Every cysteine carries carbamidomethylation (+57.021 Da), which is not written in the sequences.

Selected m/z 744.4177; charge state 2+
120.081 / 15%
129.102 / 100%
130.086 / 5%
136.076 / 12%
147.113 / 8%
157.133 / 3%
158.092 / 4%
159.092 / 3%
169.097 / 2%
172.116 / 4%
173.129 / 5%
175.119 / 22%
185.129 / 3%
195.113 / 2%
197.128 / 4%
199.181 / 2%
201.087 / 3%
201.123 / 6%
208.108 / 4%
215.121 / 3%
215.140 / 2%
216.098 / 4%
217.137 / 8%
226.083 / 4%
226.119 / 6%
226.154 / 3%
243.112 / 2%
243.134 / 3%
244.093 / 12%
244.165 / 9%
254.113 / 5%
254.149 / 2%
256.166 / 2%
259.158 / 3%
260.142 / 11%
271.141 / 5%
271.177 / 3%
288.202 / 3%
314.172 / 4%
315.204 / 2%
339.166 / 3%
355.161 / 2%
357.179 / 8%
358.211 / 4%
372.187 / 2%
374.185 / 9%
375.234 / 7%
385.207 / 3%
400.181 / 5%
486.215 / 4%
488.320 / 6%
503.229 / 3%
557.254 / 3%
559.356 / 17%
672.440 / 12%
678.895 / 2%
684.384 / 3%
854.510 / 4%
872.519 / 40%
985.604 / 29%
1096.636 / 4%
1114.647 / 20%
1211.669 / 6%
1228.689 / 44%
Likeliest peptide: MKNELEAIALSIR
Estimated confidence: 0.99
Runners-up: none found
Modified residues: none
Elemental formula: C64H114N18O20S
Bonds covered: 11 of 12
Protein's organism: Treponema denticola
Residues whose order the peaks leave open: E6-A7
Ion assignments:
120.081 / 15% "n/a"
129.102 / 100% "n/a"
130.086 / 5% "n/a"
136.076 / 12% "n/a"
147.113 / 8% "n/a"
157.133 / 3% "int. AI-CO"
158.092 / 4% "y1-NH3"
159.092 / 3% "n/a"
169.097 / 2% "n/a"
172.116 / 4% "n/a"
173.129 / 5% "int. LS-CO"
175.119 / 22% "y1"
185.129 / 3% "int. AI"
195.113 / 2% "n/a"
197.128 / 4% "n/a"
199.181 / 2% "n/a"
201.087 / 3% "int. EA"
201.123 / 6% "int. LS"
208.108 / 4% "n/a"
215.121 / 3% "n/a"
215.140 / 2% "int. EL-CO"
216.098 / 4% "int. NE-CO"
217.137 / 8% "n/a"
226.083 / 4% "int. NE-H2O"
226.119 / 6% "n/a"
226.154 / 3% "n/a"
243.112 / 2% "n/a"
243.134 / 3% "int. EL"
244.093 / 12% "int. NE"
244.165 / 9% "n/a"
254.113 / 5% "n/a"
254.149 / 2% "n/a"
256.166 / 2% "int. AIA"
259.158 / 3% "n/a"
260.142 / 11% "b2"
271.141 / 5% "n/a"
271.177 / 3% "y2-NH3"
288.202 / 3% "y2"
314.172 / 4% "int. LEA"
315.204 / 2% "n/a"
339.166 / 3% "int. NEL-H2O"
355.161 / 2% "n/a"
357.179 / 8% "int. NEL"
358.211 / 4% "y3-NH3"
372.187 / 2% "int. KNE"
374.185 / 9% "b3"
375.234 / 7% "y3"
385.207 / 3% "int. EAIA"
400.181 / 5% "n/a"
486.215 / 4% "n/a"
488.320 / 6% "y4"
503.229 / 3% "b4"
557.254 / 3% "n/a"
559.356 / 17% "y5"
672.440 / 12% "y6"
678.895 / 2% "y12^2"
684.384 / 3% "n/a"
854.510 / 4% "y8-H2O"
872.519 / 40% "y8"
985.604 / 29% "y9"
1096.636 / 4% "y10-H2O"
1114.647 / 20% "y10"
1211.669 / 6% "y11-NH3"
1228.689 / 44% "y11"

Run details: Sample species: Treponema denticola ATCC 35405. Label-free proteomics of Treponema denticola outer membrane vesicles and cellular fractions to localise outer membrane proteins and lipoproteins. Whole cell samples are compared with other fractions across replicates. Conditions of this sample: strain: ATCC 35405. The proteins had been digested by trypsin. What were the spectra measured on? Q Exactive.